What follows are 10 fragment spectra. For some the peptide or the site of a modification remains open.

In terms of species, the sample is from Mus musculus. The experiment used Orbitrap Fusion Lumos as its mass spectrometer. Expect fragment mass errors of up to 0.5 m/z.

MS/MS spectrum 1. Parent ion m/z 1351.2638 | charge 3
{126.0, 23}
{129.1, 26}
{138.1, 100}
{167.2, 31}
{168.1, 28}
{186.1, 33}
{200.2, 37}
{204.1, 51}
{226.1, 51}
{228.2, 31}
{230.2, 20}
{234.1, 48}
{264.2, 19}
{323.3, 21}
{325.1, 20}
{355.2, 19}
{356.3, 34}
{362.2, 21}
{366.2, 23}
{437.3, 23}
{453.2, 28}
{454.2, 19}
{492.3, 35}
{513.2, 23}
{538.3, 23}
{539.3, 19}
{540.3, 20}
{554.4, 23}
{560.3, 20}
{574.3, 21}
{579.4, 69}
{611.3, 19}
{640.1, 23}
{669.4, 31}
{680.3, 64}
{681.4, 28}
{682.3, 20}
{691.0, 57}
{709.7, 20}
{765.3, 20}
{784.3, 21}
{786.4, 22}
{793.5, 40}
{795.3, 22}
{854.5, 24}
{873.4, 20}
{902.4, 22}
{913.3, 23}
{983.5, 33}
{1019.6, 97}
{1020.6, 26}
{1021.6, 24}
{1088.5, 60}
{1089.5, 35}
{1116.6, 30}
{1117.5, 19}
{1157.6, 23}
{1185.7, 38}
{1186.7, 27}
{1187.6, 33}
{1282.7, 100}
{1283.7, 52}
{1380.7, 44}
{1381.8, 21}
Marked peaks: nothing assigned
Possible peptides: no peptide assigned

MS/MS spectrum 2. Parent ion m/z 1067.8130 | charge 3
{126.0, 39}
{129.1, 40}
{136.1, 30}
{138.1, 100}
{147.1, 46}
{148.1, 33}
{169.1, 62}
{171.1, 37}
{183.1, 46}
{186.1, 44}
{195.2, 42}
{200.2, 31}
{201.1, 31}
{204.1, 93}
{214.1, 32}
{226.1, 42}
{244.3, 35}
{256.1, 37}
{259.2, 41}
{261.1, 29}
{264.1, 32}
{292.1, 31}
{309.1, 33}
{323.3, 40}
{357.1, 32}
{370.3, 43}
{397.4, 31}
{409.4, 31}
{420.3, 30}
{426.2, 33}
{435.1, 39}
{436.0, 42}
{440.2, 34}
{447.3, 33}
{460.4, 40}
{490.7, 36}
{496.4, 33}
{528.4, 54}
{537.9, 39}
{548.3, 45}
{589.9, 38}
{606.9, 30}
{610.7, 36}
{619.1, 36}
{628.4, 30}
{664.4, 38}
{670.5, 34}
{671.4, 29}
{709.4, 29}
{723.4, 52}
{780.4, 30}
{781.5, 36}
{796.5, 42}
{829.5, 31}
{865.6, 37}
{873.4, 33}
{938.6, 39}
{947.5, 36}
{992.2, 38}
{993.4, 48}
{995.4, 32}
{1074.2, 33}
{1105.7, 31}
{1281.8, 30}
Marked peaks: nothing assigned
Possible peptides: no reliable match

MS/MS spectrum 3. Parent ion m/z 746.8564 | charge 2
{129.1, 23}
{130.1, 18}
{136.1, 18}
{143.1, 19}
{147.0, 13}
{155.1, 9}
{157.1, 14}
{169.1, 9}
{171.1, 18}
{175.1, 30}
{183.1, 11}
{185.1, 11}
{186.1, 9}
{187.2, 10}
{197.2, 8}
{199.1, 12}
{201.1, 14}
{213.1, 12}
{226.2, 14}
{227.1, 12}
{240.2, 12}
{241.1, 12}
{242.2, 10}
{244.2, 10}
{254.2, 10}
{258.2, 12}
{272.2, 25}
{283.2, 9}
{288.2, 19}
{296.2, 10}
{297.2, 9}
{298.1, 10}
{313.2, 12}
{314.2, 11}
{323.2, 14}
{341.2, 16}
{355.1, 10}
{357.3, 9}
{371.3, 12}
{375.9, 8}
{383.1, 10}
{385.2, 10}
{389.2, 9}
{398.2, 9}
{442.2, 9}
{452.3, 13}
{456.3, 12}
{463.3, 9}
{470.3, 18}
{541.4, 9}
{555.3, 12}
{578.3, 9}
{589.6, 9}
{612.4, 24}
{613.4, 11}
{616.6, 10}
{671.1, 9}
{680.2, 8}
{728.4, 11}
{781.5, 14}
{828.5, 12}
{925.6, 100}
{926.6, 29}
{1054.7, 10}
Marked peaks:
143.1	a2
171.1	b2
175.1	y1
240.2	b3-H3PO4
254.2	y2-H2O
272.2	y2
341.2	b4-H3PO4
371.3	y3
452.3	y4-H2O
470.3	b5-H3PO4 or y4
541.4	y5
578.3	y11++
612.4	y6
613.4	y6 isotope
828.5	y8
925.6	y9
926.6	y9 isotope
1054.7	y10
Possible peptides:
1. AVS[Phospho]TEPTDAAVVPR [moderate]
2. AVST[Phospho]EPTDAAVVPR [very weak]

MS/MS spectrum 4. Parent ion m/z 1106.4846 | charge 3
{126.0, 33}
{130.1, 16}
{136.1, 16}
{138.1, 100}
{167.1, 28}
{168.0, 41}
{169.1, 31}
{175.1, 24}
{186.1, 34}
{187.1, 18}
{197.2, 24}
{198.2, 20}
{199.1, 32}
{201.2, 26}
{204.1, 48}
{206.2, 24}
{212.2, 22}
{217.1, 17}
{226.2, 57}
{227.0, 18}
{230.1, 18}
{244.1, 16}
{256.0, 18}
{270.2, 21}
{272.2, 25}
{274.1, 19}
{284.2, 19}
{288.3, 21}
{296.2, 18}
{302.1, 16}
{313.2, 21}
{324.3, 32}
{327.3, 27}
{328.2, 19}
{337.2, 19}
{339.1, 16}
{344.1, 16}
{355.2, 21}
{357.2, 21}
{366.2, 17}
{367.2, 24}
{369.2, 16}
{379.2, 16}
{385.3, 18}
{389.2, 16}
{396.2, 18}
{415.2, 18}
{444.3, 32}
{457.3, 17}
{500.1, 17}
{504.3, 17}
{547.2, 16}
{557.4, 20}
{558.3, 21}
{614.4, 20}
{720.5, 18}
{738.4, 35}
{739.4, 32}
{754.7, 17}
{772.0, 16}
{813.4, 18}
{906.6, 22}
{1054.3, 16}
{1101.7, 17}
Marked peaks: nothing assigned
Possible peptides: unknown

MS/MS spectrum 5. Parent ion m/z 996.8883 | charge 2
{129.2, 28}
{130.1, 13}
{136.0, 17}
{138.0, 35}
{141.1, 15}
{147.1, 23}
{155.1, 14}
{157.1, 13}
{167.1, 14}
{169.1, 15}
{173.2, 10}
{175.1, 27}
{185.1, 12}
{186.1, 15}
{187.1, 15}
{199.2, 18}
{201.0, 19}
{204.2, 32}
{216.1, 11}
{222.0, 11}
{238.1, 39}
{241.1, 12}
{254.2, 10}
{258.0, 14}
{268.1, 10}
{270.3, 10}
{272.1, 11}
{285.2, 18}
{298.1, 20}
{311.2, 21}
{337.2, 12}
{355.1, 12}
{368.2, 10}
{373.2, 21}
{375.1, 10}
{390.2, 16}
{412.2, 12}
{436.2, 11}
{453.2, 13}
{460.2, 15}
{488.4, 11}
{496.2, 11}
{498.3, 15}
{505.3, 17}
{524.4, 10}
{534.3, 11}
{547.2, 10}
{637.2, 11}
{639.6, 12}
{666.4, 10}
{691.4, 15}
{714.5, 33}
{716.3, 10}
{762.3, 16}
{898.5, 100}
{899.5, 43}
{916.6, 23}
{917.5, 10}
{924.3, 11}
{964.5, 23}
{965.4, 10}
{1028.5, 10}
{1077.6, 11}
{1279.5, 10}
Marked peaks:
129.2	y1-H2O
136.0	imm. Y
147.1	y1
186.1	y2-H2O
199.2	b2-NH3
204.2	y2
216.1	b2
285.2	b3-H3PO4
355.1	a3
373.2	y4-NH3
390.2	y4
453.2	b5-H3PO4
505.3	y5
534.3	b5-NH3
691.4	y7
714.5	b6
762.3	y8
898.5	b8-H2O
899.5	b8-H2O isotope
916.6	b8
917.5	b8 isotope
964.5	y10
965.4	y10 isotope
1077.6	y11
1279.5	y13
Possible peptides:
1. TNS[Phospho]PAYSDISDAGEDGEGK [strong]

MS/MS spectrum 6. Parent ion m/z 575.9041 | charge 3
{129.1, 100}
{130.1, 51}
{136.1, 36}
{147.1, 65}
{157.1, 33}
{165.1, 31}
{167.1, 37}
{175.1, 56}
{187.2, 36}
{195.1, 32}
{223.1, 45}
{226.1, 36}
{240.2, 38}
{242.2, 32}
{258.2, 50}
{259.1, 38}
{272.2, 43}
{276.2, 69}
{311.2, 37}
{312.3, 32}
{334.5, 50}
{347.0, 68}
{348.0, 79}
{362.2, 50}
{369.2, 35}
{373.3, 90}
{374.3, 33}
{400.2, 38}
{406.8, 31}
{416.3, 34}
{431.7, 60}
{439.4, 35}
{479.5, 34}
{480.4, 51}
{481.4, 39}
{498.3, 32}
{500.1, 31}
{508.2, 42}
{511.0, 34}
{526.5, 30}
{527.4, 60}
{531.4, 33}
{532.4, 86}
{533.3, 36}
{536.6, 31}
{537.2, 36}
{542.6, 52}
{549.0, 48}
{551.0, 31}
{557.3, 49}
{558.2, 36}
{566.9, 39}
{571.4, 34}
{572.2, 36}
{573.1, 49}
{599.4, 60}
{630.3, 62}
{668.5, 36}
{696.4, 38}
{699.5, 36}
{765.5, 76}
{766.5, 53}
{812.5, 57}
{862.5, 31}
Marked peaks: nothing assigned
Possible peptides: unknown

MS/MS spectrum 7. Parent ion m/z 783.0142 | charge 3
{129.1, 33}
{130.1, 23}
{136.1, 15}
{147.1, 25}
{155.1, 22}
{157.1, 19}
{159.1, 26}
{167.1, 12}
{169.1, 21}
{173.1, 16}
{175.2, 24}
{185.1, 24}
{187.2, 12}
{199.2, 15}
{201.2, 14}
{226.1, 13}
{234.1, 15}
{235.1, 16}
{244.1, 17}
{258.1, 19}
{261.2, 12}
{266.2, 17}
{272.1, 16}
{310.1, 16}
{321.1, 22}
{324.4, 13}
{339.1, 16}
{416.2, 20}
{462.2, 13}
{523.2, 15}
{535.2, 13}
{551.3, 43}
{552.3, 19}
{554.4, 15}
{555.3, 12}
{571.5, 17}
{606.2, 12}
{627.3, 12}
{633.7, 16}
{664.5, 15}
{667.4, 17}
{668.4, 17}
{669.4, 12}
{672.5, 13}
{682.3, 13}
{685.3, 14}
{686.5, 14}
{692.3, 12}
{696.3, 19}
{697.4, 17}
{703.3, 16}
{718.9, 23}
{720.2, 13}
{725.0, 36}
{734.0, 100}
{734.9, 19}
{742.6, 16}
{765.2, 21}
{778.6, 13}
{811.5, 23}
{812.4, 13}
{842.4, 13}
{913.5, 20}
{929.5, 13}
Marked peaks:
129.1	y1-H2O
136.1	imm. Y
147.1	y1
234.1	y2
266.2	b2
321.1	y3
551.3	b5
552.3	b5 isotope
554.4	y5-NH3
571.5	y5
668.4	y6
811.5	b7
812.4	b7 isotope
842.4	y8
929.5	y9
Possible peptides:
1. HQDGLPYIDDS[Phospho]PSSSPHLSSK [moderate]
2. HQDGLPYIDDSPS[Phospho]SSPHLSSK [very weak]
3. HQDGLPYIDDSPSSS[Phospho]PHLSSK [very weak]

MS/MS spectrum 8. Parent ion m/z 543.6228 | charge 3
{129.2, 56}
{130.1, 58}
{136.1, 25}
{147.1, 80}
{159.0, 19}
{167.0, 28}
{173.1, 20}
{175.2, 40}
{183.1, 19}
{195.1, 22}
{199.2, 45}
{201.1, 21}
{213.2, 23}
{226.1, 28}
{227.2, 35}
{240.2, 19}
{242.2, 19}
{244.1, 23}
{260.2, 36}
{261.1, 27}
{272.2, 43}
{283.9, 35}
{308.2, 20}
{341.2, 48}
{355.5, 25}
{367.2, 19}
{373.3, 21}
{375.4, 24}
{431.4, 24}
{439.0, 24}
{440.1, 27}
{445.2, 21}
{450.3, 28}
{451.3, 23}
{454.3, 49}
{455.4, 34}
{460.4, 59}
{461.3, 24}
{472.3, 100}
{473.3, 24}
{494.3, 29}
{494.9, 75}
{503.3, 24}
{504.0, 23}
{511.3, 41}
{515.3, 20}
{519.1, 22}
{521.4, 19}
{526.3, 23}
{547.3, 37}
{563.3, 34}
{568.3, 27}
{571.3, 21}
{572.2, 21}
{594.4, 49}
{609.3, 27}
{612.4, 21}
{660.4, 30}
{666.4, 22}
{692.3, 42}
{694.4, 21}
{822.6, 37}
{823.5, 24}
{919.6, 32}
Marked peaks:
129.2	a1
147.1	y1
242.2	y2-H2O
244.1	a2
260.2	y2
272.2	b2
341.2	y10+++ or b3-H3PO4
373.3	y3
454.3	b4-H3PO4
460.4	y9++
494.9	b10-H2O++ or b14+++
504.0	b10++
572.2	b11++
609.3	b5
612.4	b6-H3PO4
692.3	b6-H2O
694.4	y6
822.6	y8
823.5	y8 isotope
919.6	y9
Possible peptides:
1. RDS[Phospho]LGTPGAAHLIIK [strong]

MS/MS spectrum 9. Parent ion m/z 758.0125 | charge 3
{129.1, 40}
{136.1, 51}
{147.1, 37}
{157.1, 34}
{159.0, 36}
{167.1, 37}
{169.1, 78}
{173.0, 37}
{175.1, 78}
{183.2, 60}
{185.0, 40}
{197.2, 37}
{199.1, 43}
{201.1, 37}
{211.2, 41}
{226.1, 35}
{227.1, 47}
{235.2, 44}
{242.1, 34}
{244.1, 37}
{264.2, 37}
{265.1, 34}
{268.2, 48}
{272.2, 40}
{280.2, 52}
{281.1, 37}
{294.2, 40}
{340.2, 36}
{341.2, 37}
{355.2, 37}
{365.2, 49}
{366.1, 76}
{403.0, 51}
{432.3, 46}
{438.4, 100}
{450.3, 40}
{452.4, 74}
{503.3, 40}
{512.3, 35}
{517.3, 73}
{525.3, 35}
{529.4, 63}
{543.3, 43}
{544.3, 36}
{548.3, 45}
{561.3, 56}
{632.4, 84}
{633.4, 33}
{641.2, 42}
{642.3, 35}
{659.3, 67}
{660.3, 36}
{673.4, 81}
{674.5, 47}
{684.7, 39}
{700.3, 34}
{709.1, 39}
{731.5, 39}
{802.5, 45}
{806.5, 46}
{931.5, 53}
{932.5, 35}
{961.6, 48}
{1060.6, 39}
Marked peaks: nothing assigned
Possible peptides: unidentified

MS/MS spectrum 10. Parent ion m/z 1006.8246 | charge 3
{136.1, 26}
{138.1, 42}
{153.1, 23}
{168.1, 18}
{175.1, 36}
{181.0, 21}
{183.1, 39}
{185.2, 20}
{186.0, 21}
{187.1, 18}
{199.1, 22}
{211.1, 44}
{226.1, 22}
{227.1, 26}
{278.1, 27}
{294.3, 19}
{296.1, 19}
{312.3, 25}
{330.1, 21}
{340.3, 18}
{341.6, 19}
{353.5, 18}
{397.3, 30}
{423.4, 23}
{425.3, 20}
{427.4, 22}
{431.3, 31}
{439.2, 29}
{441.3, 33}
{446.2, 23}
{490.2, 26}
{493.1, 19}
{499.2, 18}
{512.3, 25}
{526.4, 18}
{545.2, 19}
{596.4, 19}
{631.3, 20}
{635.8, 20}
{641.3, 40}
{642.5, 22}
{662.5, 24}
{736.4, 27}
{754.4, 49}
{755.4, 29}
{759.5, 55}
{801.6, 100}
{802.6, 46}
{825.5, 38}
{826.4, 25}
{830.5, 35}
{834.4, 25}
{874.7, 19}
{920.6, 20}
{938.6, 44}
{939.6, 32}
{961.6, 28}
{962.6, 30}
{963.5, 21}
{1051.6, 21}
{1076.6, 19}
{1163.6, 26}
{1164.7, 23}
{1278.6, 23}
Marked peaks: nothing assigned
Possible peptides: no reliable match